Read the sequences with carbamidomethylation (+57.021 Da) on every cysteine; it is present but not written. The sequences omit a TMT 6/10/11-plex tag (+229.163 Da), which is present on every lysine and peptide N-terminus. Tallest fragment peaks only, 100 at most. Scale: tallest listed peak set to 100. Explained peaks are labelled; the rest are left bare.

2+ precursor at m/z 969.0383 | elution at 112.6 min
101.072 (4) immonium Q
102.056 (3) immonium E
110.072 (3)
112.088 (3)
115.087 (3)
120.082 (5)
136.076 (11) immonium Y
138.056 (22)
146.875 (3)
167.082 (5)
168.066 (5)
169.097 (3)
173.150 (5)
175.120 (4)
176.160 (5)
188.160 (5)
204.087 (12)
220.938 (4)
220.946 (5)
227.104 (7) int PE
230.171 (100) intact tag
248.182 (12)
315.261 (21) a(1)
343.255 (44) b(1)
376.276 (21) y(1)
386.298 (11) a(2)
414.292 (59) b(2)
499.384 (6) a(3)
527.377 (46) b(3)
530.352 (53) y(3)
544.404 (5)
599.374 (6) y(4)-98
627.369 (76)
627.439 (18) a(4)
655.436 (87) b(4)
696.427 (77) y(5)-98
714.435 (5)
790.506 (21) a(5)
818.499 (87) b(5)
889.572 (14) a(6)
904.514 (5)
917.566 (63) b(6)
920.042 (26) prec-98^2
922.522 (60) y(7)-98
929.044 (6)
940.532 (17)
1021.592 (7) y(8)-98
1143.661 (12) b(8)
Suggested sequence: LALQYVPEPS[Phospho]PGK (99%)
Modified residues: phosphorylation on S10; Chemical formula: C81[13C]8H144N17[15N]2O26P; Share of listed intensity explained: 80%; Backbone bonds with an ion: 9 of 12; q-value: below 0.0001; From protein: Synaptotagmin-like protein 2 (Sytl2, Q99N50); Species: Mus musculus

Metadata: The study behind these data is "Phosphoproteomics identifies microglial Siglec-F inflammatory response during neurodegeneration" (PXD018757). Species sampled: Mus musculus. Experimental condition: method: TMT labelled, phosphopeptide enrichment, LC-MS/MS. The enzyme used for digestion was trypsin. Fragmentation method: HCD.